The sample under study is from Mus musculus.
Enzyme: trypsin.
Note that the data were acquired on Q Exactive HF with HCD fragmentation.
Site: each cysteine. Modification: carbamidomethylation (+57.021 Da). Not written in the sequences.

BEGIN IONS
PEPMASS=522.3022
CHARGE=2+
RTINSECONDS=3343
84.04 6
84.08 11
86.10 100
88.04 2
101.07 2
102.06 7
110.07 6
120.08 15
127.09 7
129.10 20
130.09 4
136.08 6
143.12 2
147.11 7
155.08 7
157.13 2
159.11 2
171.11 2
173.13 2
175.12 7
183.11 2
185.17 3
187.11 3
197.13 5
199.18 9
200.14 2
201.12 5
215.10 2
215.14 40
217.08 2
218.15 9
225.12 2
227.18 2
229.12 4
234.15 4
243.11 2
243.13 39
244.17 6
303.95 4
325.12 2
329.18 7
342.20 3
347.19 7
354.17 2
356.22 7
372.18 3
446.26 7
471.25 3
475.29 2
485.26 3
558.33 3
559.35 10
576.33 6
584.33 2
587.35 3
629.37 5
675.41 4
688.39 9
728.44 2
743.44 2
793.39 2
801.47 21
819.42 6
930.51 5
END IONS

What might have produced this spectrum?
IELELVEAK (prob. 0.99)

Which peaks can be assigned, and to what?
ion	m/z
y1	147.11
y2	218.15
y3	347.19
y4	446.26
y5	559.35
y6	688.39
y7	801.47
y8	930.51
b2	243.13
b3	356.22
b4	485.26
y1-H2O	129.10
y1-NH3	130.09
y2-H2O	200.14
y2-NH3	201.12
y3-H2O	329.18
b2-H2O	225.12
a2	215.14
int(VE)	229.12
int(ELV)	342.20
int(ELE-H2O)	354.17
int(ELE)	372.18
int(ELVE)	471.25
imm(E-H2O)	84.04
imm(K-NH3)	84.08
imm(L/I)	86.10
imm(E)	102.06